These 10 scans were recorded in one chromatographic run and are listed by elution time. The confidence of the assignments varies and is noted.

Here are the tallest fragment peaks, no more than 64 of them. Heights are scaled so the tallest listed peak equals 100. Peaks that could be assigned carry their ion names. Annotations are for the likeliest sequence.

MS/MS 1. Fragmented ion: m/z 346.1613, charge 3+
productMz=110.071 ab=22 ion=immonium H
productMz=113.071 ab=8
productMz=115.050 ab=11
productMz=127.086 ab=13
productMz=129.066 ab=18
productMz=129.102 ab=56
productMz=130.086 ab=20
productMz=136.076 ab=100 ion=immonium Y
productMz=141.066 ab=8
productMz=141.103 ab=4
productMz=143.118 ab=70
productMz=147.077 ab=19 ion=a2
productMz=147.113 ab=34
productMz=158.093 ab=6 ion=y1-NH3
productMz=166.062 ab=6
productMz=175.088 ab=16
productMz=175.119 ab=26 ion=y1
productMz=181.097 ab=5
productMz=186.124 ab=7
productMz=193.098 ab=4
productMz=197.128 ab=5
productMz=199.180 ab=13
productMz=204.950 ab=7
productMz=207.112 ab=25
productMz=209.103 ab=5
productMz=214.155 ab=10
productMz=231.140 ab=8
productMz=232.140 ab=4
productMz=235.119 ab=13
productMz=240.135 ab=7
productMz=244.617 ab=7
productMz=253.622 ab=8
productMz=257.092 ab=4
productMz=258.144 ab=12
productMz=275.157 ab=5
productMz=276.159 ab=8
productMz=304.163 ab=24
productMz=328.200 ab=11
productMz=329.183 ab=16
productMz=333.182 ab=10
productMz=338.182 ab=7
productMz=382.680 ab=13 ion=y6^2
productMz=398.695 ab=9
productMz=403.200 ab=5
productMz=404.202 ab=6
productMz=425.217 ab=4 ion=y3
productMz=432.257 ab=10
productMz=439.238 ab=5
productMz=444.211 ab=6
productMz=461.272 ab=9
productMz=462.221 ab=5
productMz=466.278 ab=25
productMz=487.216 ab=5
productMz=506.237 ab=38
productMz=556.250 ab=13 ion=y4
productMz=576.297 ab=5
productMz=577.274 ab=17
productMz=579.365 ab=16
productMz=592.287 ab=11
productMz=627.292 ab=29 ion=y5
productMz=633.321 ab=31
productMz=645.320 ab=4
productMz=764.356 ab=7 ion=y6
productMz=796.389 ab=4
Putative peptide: SSPHAMYSR as its M+1 isotope (fair, 80%) or another sequence or form (speculative, 20%)

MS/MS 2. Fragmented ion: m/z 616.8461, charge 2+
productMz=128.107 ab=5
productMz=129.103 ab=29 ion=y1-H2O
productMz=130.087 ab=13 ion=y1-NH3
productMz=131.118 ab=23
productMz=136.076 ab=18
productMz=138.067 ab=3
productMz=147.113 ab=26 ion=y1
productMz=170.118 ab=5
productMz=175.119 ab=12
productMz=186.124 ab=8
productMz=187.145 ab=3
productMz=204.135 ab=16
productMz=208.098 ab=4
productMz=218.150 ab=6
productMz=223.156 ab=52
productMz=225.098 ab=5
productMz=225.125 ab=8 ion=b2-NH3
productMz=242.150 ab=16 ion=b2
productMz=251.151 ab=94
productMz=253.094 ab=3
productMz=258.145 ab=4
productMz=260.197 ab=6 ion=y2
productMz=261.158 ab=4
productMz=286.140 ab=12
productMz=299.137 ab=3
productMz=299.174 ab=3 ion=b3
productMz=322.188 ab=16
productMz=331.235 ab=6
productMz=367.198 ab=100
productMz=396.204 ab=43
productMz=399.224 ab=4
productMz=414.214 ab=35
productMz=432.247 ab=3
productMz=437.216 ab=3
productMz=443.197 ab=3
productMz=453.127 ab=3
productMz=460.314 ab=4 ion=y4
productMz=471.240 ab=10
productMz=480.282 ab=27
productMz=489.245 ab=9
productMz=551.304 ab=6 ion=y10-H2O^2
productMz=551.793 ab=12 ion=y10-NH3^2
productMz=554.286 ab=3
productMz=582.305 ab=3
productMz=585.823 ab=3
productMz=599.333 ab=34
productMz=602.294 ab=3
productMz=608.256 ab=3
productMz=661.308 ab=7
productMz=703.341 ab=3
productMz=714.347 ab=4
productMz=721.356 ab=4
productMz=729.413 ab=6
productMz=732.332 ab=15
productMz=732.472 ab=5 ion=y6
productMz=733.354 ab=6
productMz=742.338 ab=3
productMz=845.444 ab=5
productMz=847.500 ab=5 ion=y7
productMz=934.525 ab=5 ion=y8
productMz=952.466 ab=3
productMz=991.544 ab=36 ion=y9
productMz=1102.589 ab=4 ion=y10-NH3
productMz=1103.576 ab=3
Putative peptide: LQGSDSK[Carbamidomethyl]SLLK (fair, 70%) or another sequence or form (speculative, 30%)

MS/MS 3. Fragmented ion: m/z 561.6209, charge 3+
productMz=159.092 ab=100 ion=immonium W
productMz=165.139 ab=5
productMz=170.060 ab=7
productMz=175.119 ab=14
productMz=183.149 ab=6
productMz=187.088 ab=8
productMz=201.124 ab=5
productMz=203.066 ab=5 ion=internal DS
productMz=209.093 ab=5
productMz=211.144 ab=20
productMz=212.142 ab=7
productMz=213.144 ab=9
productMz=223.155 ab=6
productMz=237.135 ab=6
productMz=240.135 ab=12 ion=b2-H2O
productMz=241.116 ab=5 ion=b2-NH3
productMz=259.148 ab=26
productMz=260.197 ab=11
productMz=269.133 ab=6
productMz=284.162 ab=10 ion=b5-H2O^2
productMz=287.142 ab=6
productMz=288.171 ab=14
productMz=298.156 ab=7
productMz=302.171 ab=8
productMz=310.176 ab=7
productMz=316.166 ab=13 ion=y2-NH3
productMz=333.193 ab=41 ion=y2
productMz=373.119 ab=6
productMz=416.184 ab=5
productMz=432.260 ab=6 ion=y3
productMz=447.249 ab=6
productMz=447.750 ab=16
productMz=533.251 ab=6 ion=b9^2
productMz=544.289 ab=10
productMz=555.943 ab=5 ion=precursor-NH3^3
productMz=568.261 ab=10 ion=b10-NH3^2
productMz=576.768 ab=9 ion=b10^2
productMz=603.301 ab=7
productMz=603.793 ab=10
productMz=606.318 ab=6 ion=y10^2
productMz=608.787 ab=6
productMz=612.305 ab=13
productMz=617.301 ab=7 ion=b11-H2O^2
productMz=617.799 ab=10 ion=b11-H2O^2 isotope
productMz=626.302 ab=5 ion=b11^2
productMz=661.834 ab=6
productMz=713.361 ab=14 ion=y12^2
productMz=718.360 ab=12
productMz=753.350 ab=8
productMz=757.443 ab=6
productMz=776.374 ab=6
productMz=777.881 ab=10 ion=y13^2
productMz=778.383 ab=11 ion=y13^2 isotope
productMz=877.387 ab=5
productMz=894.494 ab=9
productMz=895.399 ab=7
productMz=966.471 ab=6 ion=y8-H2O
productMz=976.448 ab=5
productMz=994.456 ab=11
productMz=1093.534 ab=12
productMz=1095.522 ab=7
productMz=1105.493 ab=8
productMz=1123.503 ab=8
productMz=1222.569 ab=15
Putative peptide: KEVDINH[Carbamidomethyl]GDSVVWK (tentative, 60%) or KEVDINHGD[Carbamidomethyl]SVVWK (speculative, 10%) or another sequence or form (speculative, 30%)
Too few site-determining ions to place the modification firmly.

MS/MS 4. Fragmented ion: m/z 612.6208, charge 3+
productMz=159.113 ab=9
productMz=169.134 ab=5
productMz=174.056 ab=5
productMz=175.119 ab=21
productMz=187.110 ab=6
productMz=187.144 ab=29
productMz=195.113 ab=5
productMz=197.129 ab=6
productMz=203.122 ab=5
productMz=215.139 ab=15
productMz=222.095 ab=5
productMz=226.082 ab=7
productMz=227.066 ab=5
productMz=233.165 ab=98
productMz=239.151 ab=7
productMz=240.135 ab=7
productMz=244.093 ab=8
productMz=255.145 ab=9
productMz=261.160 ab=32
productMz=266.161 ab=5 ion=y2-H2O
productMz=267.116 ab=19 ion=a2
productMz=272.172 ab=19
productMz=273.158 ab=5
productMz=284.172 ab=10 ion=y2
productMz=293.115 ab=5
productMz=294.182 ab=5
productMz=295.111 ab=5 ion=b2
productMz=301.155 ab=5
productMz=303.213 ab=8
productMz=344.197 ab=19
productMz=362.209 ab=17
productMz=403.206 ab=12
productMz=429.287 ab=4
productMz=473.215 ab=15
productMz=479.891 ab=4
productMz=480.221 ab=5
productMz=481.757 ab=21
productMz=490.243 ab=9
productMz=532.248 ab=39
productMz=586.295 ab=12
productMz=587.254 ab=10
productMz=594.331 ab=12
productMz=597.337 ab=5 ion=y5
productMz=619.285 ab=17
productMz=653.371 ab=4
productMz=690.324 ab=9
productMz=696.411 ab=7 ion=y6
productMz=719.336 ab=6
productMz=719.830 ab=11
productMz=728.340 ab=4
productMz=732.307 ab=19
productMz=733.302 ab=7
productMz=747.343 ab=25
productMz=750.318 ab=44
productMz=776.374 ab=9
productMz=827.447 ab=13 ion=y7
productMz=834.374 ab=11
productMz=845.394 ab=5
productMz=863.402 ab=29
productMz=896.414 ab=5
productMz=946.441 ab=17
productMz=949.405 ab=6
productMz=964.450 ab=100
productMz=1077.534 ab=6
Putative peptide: MYEENQNVMVEALHK as its M+1 isotope (fair, 75%) or another sequence or form (speculative, 25%)

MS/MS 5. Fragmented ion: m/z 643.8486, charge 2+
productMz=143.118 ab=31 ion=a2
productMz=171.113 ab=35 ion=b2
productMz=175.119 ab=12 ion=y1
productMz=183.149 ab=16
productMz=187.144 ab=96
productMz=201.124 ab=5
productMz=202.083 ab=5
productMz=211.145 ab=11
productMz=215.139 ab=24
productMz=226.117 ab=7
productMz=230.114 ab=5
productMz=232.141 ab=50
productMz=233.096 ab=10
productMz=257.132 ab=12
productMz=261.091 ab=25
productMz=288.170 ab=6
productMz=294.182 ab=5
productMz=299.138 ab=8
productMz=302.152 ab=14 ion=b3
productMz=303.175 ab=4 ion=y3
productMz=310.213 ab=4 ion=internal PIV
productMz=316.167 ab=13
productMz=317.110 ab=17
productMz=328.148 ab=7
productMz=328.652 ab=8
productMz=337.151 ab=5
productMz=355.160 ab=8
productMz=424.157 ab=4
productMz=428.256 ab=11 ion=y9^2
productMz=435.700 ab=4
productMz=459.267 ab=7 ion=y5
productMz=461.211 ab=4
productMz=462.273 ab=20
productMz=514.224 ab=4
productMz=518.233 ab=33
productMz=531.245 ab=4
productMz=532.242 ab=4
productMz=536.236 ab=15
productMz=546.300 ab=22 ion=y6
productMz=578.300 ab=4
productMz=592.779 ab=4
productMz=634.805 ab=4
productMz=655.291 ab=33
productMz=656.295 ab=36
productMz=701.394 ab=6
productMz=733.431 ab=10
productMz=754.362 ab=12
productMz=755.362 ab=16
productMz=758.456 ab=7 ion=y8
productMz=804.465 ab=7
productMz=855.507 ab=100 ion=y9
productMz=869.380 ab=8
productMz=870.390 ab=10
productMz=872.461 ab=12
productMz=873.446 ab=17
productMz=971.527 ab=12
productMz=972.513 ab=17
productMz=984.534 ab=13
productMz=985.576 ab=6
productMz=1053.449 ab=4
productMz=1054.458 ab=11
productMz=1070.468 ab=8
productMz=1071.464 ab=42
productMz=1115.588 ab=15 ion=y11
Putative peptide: AVMEPIVSGVGAR as its M+1 isotope (good, 90%)

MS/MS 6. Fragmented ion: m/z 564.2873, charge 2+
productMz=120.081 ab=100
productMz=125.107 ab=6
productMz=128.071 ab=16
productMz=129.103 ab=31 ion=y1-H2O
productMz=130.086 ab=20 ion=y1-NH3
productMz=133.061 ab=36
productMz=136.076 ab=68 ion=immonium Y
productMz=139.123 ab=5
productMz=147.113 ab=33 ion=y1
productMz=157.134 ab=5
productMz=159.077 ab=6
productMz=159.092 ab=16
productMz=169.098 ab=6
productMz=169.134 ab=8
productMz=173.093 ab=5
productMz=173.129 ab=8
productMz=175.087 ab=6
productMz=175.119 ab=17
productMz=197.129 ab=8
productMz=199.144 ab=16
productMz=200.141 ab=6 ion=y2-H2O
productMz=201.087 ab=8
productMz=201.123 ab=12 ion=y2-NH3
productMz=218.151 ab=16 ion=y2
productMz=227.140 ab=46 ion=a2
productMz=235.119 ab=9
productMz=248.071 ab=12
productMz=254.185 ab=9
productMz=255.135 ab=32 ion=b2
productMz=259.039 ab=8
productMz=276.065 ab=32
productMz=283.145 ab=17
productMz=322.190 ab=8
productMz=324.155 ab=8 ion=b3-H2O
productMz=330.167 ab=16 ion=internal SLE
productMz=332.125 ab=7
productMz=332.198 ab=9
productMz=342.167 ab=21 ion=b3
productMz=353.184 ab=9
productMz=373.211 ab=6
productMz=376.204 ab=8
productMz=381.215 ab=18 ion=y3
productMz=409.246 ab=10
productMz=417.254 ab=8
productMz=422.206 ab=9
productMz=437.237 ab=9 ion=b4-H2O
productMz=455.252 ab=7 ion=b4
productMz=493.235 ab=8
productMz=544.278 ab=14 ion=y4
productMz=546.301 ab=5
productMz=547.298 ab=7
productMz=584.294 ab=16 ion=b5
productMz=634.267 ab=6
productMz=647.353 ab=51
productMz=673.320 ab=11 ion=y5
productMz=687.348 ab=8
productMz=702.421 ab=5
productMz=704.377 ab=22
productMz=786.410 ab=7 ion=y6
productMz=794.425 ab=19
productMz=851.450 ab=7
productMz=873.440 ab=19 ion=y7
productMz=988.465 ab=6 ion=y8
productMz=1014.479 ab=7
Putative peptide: [Delta:H(2)C(2)]-IDSLEYYAK (good, 90%)

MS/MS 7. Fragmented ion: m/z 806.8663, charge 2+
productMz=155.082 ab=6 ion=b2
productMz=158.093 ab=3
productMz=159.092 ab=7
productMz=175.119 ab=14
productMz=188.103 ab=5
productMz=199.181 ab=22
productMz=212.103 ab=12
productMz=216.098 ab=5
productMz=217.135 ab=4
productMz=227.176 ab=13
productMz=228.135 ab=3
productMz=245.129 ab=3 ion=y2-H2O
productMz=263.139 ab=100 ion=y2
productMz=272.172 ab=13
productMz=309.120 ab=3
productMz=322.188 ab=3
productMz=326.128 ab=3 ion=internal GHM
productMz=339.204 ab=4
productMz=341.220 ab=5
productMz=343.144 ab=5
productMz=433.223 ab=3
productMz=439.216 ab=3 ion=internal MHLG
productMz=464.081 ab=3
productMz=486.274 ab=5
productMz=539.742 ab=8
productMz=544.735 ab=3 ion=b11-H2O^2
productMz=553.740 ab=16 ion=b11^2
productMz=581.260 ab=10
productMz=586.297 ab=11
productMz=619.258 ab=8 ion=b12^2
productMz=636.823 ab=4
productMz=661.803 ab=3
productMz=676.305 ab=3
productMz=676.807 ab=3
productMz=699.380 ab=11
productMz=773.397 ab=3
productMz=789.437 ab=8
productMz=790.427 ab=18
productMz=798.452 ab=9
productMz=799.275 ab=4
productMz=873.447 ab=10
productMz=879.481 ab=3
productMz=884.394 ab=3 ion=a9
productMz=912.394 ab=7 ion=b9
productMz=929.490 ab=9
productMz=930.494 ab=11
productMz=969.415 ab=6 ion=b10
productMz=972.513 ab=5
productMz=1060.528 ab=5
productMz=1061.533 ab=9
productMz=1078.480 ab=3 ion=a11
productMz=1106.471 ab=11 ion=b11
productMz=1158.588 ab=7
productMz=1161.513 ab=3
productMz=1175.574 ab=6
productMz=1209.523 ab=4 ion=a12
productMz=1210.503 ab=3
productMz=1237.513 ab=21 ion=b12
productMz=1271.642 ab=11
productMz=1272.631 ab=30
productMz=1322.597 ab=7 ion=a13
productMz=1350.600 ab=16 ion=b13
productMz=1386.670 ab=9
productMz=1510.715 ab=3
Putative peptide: GPSSDSMHLGHMIPF (fair, 75%) or another sequence or form (speculative, 25%)

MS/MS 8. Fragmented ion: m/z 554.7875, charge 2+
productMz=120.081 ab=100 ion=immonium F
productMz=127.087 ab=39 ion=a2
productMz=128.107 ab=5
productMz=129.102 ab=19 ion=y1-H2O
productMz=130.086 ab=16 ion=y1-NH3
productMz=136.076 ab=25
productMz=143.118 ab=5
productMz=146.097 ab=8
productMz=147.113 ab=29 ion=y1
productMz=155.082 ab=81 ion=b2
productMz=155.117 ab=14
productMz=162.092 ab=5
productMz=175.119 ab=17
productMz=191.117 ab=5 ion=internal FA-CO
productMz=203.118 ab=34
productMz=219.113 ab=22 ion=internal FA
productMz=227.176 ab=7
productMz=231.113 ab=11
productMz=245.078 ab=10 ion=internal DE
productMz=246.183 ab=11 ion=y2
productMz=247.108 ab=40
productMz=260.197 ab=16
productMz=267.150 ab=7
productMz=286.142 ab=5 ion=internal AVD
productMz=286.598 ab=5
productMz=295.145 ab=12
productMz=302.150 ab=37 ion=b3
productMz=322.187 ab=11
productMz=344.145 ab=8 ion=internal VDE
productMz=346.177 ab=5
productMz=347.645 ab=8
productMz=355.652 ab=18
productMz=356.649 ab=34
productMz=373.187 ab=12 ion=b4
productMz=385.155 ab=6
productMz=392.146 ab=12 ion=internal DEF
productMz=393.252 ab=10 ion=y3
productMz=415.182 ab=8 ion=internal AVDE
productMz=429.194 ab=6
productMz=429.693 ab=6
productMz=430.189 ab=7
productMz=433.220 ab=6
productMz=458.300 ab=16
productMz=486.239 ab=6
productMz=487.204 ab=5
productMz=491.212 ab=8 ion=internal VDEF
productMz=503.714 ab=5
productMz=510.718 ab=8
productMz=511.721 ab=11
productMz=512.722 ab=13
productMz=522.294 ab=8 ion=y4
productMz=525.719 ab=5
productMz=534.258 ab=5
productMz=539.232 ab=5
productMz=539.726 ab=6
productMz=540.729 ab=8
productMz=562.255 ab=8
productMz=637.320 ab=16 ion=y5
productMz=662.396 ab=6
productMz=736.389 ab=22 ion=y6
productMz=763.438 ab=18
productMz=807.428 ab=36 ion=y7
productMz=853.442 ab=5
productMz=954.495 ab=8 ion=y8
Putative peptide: [Delta:H(2)C(2)]-AGFAVDEFVK (good, 90%)

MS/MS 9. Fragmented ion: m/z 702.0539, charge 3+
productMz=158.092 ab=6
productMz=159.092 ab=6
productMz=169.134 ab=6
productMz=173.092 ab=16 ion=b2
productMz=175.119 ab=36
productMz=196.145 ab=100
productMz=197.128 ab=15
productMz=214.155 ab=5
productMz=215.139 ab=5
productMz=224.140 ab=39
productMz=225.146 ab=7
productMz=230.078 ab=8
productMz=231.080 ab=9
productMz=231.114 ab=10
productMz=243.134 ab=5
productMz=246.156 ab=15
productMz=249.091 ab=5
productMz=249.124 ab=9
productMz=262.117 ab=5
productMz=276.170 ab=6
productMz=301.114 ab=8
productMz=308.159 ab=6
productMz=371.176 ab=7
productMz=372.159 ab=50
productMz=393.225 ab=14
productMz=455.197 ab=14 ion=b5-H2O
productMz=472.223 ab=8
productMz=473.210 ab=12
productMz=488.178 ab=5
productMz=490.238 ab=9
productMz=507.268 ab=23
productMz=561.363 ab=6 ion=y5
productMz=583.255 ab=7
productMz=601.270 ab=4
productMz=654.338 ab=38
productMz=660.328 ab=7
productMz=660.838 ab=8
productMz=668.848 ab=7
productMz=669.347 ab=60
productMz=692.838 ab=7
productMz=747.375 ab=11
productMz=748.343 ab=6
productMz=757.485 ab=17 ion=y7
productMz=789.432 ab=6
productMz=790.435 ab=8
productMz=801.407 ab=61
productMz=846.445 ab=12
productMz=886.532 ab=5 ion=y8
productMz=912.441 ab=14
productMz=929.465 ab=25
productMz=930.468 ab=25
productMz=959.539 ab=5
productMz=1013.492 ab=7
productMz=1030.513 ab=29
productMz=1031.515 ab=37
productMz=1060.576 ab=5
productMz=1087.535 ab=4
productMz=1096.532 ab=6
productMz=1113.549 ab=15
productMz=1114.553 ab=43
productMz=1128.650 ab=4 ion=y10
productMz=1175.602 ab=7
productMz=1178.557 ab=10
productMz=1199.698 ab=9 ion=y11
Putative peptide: TANDAGVFKAEIEPVSLTIK as its M+1 isotope (fair, 75%) or another sequence or form (speculative, 25%)

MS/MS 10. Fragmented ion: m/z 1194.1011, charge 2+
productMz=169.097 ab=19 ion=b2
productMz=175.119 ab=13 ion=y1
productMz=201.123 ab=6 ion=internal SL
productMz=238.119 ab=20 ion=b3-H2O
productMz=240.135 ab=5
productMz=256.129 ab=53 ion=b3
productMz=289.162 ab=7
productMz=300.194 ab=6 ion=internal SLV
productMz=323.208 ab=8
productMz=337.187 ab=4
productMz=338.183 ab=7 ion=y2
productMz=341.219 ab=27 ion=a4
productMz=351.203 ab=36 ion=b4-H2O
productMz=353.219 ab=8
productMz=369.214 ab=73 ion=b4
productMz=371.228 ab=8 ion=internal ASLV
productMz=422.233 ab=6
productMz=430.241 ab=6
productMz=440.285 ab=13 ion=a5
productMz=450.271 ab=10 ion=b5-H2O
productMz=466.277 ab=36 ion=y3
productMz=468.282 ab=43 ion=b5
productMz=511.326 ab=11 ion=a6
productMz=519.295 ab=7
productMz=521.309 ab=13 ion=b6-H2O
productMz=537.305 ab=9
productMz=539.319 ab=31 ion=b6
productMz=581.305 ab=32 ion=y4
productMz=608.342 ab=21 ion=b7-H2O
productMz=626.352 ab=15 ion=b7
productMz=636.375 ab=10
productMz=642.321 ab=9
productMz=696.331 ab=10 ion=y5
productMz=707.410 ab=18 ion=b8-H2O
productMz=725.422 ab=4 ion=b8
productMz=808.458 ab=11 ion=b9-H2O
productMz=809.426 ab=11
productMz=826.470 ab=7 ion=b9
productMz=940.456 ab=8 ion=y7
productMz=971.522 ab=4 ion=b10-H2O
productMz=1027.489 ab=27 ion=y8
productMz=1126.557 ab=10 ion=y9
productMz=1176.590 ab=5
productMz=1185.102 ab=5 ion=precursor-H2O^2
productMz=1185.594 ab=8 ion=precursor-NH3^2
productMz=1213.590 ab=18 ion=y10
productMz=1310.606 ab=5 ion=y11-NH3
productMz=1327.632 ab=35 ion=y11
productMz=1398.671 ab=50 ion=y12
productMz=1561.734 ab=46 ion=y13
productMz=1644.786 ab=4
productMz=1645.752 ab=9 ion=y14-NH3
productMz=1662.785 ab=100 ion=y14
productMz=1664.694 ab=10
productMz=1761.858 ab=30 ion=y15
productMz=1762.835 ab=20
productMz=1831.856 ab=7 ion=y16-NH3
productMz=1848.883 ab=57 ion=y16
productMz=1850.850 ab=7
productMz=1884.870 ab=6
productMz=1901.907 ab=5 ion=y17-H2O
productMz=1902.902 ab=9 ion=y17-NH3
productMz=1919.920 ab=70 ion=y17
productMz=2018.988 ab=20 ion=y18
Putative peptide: PASLVASVTYANSVSMLDDKYR (firm, 98%)

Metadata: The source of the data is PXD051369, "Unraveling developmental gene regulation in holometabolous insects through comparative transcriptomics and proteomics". The analysed material came from Bombyx mori. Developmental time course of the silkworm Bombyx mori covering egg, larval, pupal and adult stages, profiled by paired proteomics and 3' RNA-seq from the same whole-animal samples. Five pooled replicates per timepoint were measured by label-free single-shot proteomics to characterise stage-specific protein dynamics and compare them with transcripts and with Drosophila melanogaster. Experimental condition: material: whole animal; time: egg, freshly laid (white); stage: egg. Proteins were cut into peptides with trypsin. How were the spectra acquired? On Orbitrap Exploris 480, using HCD.